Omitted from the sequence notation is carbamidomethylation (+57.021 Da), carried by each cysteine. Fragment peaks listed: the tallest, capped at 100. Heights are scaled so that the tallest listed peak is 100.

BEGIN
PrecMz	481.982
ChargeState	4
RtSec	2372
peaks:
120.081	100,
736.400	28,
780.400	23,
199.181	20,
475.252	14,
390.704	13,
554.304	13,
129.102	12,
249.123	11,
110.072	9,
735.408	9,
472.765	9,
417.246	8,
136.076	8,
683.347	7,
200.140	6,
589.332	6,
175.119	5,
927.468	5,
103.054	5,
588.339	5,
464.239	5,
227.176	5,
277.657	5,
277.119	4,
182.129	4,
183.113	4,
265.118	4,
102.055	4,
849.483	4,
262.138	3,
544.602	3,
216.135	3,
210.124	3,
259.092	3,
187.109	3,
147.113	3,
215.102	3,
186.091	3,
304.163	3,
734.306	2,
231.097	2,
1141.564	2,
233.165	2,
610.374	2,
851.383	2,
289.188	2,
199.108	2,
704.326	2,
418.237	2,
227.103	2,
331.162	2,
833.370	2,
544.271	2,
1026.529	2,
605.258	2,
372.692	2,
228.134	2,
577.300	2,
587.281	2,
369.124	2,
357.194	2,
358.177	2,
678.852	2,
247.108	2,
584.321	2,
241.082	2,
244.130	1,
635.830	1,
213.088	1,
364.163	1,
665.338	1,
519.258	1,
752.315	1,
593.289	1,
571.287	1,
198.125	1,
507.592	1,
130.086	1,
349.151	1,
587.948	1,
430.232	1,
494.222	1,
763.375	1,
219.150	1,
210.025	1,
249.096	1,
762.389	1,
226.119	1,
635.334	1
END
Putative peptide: FEEYSKDVFPEHLER
Match probability: 0.99
Modified residues: none | Theoretical neutral mass: 1923.9003 Da | Cleavages seen: 13 of 14 | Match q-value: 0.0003 | Stretches of unproven order: E3-Y4
Peak annotations:
120.081	Imm-F
780.400	y(6)
390.704	y(6)²⁺
554.304	y(4)
249.123	a(2)
110.072	Imm-H
417.246	y(3)
136.076	Imm-Y
683.347	y(5)
175.119	y(1)
927.468	y(7)
464.239	y(7)²⁺
277.657	y(4)²⁺
277.119	b(2)
102.055	Imm-E
216.135	internal-SK
259.092	internal-EE
187.109	internal-DV-CO
215.102	internal-DV
304.163	y(2)
231.097	internal-EE-CO
1141.564	y(9)
199.108	internal-PE-CO
227.103	internal-PE
331.162	internal-SKD
1026.529	y(8)
678.852	y(11)²⁺
241.082	internal-EE-H2O
244.130	internal-KD
635.830	y(10)²⁺+i
364.163	internal-PEH
665.338	y(5)-H2O
593.289	y(14)³⁺
571.287	y(9)²⁺
198.125	internal-SK-H2O
430.232	internal-SKDV
494.222	internal-YSKD
763.375	y(6)-NH3
762.389	y(6)-H2O
635.334	y(10)²⁺

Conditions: Protease for the digest: trypsin. Fragmentation: HCD; instrument: Q Exactive.